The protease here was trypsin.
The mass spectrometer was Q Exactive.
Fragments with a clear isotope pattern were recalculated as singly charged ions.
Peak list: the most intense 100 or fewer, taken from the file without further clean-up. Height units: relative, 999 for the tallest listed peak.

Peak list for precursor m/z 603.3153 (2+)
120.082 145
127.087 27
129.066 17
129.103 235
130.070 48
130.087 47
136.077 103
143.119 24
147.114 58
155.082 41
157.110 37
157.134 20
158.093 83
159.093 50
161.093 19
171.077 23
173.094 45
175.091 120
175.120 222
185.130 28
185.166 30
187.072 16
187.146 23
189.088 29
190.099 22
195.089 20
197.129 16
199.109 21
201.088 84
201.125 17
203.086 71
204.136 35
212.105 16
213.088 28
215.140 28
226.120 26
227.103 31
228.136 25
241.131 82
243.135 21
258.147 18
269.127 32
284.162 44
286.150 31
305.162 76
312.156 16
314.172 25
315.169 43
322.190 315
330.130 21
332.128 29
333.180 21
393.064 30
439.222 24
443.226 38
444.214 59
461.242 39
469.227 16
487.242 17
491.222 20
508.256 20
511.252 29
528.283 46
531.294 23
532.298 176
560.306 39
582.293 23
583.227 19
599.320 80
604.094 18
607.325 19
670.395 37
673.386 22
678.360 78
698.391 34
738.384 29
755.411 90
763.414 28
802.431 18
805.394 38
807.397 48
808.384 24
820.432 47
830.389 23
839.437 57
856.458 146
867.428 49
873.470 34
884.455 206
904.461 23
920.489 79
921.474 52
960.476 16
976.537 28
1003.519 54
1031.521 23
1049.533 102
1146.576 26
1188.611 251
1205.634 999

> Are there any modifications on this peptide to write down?
Negative.

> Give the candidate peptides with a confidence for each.
RELEAVGEFR
Posterior probability: 0.99
Close rivals: none in contention

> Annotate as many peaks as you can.
1205.634 [precursor] | 322.190 [y2] | 175.120 [y1] | 884.455 [b8] | 856.458 [a8] | 120.082 [F immonium] | 1049.533 [y9] | 755.411 [b7] | 158.093 [y1-NH3] | 599.320 [b5] | 920.489 [y8] | 678.360 [y6] | 305.162 [y2-NH3] | 867.428 [b8-NH3] | 807.397 [y7] | 528.283 [b4] | 157.110 [y1-H2O] | 670.395 [a6] | 698.391 [b6] | 269.127 [b2-NH3] | 286.150 [b2] | 738.384 [b7-NH3] | 511.252 [b4-NH3] | 314.172 [internal-LEA] | 228.136 [internal-AVG] | 582.293 [b5-NH3] | 1031.521 [b9] | 508.256 [y4] | 491.222 [y4-NH3] | 607.325 [y5]

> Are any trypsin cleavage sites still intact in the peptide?
The missed-cleavage count is 1, with no cut after R1.

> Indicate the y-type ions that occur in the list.
y1, y2, y4, y5, y6, y7, y8 and y9.

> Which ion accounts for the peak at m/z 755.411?
That's b7 at m/z 755.411, in other words the first 7 residues (RELEAVG), charge 1+.